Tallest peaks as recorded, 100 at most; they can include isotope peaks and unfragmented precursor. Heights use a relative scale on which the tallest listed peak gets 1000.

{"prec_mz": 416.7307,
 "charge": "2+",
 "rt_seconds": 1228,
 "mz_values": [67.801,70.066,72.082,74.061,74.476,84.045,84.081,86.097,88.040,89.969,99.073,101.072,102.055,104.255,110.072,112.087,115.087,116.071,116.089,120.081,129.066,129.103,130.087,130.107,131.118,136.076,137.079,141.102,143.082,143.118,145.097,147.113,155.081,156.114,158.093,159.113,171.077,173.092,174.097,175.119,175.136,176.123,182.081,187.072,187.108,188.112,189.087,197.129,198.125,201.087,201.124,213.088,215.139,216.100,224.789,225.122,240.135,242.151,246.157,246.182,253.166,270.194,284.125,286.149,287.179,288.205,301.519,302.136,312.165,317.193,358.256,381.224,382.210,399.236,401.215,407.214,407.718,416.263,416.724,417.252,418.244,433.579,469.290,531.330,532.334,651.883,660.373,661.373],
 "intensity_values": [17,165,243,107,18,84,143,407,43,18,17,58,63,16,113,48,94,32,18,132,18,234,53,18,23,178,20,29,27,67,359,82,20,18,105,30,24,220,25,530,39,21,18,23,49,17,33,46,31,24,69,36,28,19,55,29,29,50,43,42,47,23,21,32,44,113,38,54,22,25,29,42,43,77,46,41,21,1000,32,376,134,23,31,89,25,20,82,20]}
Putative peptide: TAELTAAR (confident)
Modifications: none
Cleavages seen: 5 of 7
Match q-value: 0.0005
Precursor neutral mass: 831.447 Da
Identified fragments:
74.06 a1
84.05 imm. E-H2O
86.10 imm. L/I
102.06 imm. E
112.09 imm. R-NH3
145.10 a2
155.08 b2-H2O
158.09 y1-NH3
173.09 b2
174.10 b2 isotope
175.12 y1
176.12 y1 isotope
246.16 y2
284.13 b3-H2O
302.14 b3
317.19 y3
401.22 y4-NH3
531.33 y5
532.33 y5 isotope
660.37 y6
661.37 y6 isotope

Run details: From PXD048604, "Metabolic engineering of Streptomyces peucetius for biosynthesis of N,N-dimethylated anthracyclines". Species: Streptomyces peucetius subsp. caesius. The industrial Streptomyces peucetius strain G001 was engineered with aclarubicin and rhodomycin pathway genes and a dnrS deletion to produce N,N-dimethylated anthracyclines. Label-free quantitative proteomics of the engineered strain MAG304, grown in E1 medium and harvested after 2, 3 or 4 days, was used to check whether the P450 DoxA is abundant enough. Protein digestion was performed with trypsin. Note that the data were acquired on Q Exactive HF with HCD fragmentation.